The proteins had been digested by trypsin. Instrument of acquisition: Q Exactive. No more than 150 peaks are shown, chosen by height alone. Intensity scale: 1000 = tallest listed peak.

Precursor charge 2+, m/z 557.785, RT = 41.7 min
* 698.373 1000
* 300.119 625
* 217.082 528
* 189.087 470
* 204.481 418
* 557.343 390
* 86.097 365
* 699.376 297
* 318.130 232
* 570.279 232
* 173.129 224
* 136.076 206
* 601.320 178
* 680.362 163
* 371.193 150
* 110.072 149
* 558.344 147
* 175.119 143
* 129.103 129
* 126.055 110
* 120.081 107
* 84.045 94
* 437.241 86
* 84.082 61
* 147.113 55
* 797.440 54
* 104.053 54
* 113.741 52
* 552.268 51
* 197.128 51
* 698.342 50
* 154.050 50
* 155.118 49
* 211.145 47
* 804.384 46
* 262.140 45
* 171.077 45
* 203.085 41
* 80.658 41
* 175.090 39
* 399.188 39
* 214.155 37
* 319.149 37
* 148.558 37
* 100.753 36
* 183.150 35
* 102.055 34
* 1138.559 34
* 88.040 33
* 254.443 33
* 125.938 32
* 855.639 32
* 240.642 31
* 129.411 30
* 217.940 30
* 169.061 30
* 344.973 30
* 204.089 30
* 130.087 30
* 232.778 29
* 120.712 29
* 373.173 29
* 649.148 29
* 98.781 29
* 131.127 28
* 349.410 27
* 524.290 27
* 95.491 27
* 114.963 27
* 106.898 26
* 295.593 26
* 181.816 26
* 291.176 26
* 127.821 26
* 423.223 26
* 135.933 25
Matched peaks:
ion	m/z
E-H2O immonium	84.045
K-NH3 immonium	84.082
L/I immonium	86.097
D immonium	88.040
E immonium	102.055
y1-H2O	129.103
y1-NH3	130.087
y1	147.113
internal-PL-CO	183.150
a2	189.087
internal-VP	197.128
internal-PL	211.145
b2	217.082
y2	262.140
b3-H2O	300.119
b3	318.130
y3-H2O	373.173
b4-H2O	399.188
internal-PPLE	437.241
internal-PPLED	552.268
y5	601.320
y6-H2O	680.362
y6	698.373
y6 isotope	699.376
y7	797.440
Candidate: SETVPPLEDK
Confidence: near certain
Elemental formula: C48H79N11O19 | Monoisotopic mass: 1113.5554 Da | Bonds covered: 6 of 9 | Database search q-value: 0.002 | Peptide ends: one end was not made by the enzyme